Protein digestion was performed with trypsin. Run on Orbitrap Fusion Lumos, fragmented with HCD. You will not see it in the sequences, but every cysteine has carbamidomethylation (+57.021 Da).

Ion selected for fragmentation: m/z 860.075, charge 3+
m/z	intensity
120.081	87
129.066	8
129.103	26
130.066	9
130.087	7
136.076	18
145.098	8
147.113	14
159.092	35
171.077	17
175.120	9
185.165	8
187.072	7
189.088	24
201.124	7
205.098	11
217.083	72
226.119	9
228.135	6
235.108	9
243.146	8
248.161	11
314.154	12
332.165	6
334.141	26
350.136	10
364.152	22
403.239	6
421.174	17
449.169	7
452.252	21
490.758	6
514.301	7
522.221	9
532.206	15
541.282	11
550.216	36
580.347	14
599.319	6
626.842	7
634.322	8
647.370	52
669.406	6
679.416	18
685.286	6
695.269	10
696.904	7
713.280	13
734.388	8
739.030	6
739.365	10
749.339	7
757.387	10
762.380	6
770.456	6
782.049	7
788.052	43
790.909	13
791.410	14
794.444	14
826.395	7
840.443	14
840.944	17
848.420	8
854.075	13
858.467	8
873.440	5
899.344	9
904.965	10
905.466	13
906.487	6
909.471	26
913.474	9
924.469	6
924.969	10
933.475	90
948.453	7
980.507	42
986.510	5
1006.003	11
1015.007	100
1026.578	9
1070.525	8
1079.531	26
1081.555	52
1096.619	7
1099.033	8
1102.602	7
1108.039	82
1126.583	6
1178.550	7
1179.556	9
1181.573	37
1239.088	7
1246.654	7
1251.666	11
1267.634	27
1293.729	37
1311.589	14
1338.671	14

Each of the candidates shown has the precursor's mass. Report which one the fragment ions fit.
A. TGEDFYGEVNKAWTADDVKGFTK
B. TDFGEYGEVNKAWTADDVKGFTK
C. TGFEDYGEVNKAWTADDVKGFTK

Option B, TDFGEYGEVNKAWTADDVKGFTK.

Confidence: 99%
Labelled peaks: Imm-F at 120.081 | y1-H2O at 129.103 | y1-NH3 at 130.087 | Imm-Y at 136.076 | y1 at 147.113 | Imm-W at 159.092 | int GE at 187.072 | a2 at 189.088 | int FG at 205.098 | b2 at 217.083 | int NK at 243.146 | y2 at 248.161 | int FGE at 334.141 | int GEY at 350.136 | b3 at 364.152 | b4 at 421.174 | int DFGE at 449.169 | y4 at 452.252 | y9++ at 490.758 | a5 at 522.221 | b5-H2O at 532.206 | y10++ at 541.282 | b5 at 550.216 | y5 at 580.347 | y11++ at 634.322 | y6 at 679.416 | a6 at 685.286 | b6-H2O at 695.269 | b6 at 713.280 | y20+++ at 739.030 | y20+++ iso1 at 739.365 | b13++ at 749.339 | y21+++ at 788.052 | y14++ at 790.909 | y14++ iso1 at 791.410 | y7 at 794.444 | y22+++ at 826.395 | y15++ at 840.443 | y15++ iso1 at 840.944 | p-H2O+++ at 854.075 | b8 at 899.344 | y16++ at 904.965 | y16++ iso1 at 905.466 | y8 at 909.471 | y17-H2O++ at 924.469 | y17-NH3++ at 924.969 | y17++ at 933.475 | y9 at 980.507 | y18-H2O++ at 1006.003 | y18++ at 1015.007 | y19-H2O++ at 1070.525 | y19++ at 1079.531 | y10 at 1081.555 | y20-H2O++ at 1099.033 | y20++ at 1108.039 | y21++ at 1181.573 | y22++ at 1239.088 | y11 at 1267.634 | b12 at 1311.589 | y12 at 1338.671